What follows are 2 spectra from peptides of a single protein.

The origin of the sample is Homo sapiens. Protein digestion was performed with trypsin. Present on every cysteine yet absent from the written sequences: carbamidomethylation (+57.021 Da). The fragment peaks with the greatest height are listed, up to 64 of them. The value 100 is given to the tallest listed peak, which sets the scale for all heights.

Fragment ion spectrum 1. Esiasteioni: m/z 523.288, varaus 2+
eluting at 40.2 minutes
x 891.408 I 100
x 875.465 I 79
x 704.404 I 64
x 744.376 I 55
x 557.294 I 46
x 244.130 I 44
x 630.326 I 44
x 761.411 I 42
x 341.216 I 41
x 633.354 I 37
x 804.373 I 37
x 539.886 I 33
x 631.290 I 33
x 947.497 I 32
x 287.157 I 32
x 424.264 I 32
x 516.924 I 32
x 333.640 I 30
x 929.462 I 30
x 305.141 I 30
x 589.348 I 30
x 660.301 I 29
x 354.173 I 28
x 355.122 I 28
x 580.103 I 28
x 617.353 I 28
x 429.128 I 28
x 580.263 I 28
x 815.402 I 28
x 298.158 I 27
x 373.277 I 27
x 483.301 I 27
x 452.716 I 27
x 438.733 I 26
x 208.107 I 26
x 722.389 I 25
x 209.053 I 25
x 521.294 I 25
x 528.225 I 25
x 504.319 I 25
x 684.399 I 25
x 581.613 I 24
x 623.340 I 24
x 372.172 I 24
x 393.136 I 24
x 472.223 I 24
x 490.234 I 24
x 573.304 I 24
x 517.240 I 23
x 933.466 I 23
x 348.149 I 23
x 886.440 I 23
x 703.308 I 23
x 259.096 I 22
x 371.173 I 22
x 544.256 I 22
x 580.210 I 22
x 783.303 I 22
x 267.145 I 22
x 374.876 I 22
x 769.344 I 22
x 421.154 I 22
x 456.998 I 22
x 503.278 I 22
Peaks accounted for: 267.145 = b3-H2O; 373.277 = y3; 504.319 = y4; 633.354 = y5; 704.404 = y6; 744.376 = y7-NH3; 761.411 = y7; 875.465 = y8; 929.462 = y9-NH3
Potential peptides:
1. VANGAEMKIL	firm, 99%

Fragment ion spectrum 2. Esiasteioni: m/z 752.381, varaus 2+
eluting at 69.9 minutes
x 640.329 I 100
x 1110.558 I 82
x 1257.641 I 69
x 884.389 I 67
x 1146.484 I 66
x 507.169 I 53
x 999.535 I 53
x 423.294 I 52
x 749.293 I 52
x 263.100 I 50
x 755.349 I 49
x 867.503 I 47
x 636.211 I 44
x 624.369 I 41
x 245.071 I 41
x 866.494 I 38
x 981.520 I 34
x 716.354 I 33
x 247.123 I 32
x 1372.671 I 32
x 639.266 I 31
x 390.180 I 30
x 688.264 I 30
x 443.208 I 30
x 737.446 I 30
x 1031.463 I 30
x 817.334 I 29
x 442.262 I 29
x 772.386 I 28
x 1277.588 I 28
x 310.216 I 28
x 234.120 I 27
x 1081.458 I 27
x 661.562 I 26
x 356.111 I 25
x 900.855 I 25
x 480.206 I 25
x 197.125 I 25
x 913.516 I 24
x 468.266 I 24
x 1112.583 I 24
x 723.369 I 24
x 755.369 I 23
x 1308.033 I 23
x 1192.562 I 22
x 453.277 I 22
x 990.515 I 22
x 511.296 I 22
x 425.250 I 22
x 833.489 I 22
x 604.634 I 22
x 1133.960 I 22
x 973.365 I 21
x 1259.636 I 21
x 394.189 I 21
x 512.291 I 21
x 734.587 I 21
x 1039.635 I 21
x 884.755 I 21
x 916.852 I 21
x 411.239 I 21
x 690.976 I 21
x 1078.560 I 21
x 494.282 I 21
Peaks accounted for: 247.123 = y2; 394.189 = y3; 423.294 = b4; 507.169 = internal-DEFD; 624.369 = b7; 737.446 = b8; 749.293 = y6-H2O; 866.494 = b9; 981.520 = b10; 1081.458 = y10; 1110.558 = b11; 1257.641 = b12; 1277.588 = y12; 1372.671 = b13
Potential peptides:
1. LLPVGGSLEDEFDL	firm, 99%

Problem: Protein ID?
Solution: Retroviral-like aspartic protease 1 (ASPRV1, Q53RT3).

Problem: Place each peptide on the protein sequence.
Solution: VANGAEMKIL (245-254), LLPVGGSLEDEFDL (312-325).

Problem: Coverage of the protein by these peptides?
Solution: Of the 343 residues in the protein, the peptides cover 24, or 7%.